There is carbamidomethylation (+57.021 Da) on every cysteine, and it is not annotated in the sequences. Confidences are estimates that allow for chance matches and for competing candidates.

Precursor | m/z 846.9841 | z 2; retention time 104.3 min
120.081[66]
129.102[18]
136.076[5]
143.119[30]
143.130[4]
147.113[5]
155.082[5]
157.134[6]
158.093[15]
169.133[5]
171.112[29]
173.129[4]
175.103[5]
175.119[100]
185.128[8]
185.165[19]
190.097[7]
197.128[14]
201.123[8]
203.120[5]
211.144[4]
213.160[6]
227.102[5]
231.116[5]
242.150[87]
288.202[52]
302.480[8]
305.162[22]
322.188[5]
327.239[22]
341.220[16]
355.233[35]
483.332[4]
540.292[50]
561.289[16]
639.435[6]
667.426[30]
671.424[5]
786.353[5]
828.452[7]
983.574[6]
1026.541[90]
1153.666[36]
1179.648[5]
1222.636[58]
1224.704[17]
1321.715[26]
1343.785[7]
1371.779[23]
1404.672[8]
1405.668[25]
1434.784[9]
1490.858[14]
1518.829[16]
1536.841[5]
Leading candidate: GIALVGRPLFEAFFR
How sure: 99%
Alternatives: none close
Modifications: none
Calculated mass: 1691.9511 Da
Precursor error: +1.5 ppm
Share of listed intensity explained: 77%
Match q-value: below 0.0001
Observed mass: 1691.954 Da
Stretches of unproven order: G1-I2, V5-R7, P8-E11
What each peak is:
imm(F) 120.081
a2 143.119
IA-28 internal 157.134
y1-17 158.093
b2 171.112
y1 175.119
IA internal 185.128
LV-28 internal 185.165
PL internal 211.144
LV internal 213.160
b3 242.150
y2-17 305.162
y2 322.188
a4 327.239
ALVG internal 341.220
b4 355.233
y4 540.292
b7 667.426
y8 1026.541
b11 1153.666
y10-17 1222.636
b12 1224.704
y11-17 1321.715
a13 1343.785
b13 1371.779
y12-17 1434.784
a14 1490.858
b14 1518.829

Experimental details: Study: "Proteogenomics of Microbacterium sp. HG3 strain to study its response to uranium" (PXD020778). The origin of the sample is Microbacterium sp. Sample conditions: strain: HG3. Digest: trypsin. The data come from Q Exactive HF.